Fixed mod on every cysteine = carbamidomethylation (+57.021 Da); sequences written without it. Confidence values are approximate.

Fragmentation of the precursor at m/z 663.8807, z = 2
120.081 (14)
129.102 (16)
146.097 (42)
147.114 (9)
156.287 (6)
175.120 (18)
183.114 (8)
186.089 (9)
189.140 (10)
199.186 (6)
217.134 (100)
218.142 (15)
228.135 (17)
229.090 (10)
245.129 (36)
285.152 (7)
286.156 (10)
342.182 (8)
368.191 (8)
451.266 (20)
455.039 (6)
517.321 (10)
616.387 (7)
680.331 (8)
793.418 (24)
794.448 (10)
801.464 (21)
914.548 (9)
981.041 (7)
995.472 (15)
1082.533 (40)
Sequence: INNALGQVWLAK, 0.99
PTMs: none
Elemental formula: C61H99N17O16
Error: +1.0 ppm
Intensity explained: 23%
Backbone bonds with an ion: 7 of 11
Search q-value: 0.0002
Protein: Tryptophan synthase beta chain (trpB, Q97P32)
Taxon: Streptococcus pneumoniae
Residues the ladder does not order: I1-N2, G6-Q7, W9-A11
Matched peaks: y1 = 147.11; y4 = 517.32; y5 = 616.39; y7 = 801.46; y8 = 914.55; b2 = 228.14; b3 = 342.18; y1-H2O = 129.10; b8-NH3 = 793.42

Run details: Species of origin: Streptococcus pneumoniae TIGR4. The sample: strain: TIGR4; material: purified 70S ribosome; extract: in-gel trypsin digest, three gel slices. Proteins were digested with trypsin. Note that the instrument was Q Exactive HF.